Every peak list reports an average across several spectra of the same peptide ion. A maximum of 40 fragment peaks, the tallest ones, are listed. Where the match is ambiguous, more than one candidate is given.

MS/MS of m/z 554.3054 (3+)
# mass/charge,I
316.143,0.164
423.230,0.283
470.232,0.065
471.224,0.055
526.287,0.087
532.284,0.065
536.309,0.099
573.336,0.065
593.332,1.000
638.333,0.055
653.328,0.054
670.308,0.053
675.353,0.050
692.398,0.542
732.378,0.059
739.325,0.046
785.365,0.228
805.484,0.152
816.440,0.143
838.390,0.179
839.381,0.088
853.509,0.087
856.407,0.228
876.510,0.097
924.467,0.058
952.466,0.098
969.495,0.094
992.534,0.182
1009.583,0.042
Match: GQQGVSLDALVGIFTR
P(correct): 0.90
Modifications: none
Elemental formula: C73H121N21O23
Calculated mass: 1659.8944 Da
Intensity explained: 76%
Fragment ions:
- 316.143: internal-SLD
- 423.230: y3
- 470.232: b5
- 536.309: y4
- 593.332: y5
- 653.328: b7-NH3
- 692.398: y6
- 785.365: b8
- 805.484: y7
- 838.390: b9-H2O
- 839.381: b9-NH3
- 856.407: b9
- 876.510: y8
- 952.466: b10-NH3
- 969.495: b10

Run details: Organism(s): Zea mays. Fragmentation used: CID.